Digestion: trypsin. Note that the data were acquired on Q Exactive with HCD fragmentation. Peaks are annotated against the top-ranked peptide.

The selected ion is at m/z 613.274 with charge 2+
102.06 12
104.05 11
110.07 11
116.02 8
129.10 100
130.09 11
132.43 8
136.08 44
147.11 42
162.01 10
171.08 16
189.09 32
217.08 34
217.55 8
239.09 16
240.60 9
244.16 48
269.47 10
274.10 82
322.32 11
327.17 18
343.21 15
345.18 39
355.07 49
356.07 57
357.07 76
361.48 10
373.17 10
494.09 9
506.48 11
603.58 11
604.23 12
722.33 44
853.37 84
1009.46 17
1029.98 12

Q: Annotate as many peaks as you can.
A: imm(E) = 102.06, imm(M) = 104.05, y1-H2O = 129.10, y1-NH3 = 130.09, imm(Y) = 136.08, y1 = 147.11, a2 = 189.09, b2 = 217.08, y2 = 244.16, b3 = 274.10, a4 = 345.18, b4 = 373.17, y6 = 722.33, y7 = 853.37, y9 = 1009.46

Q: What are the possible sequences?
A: TDGVMGEYEPK - 0.99

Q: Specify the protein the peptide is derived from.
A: Contactin-6 (Cntn6, Q9JMB8), residues 218 to 228.

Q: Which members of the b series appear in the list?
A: b2, b3 and b4.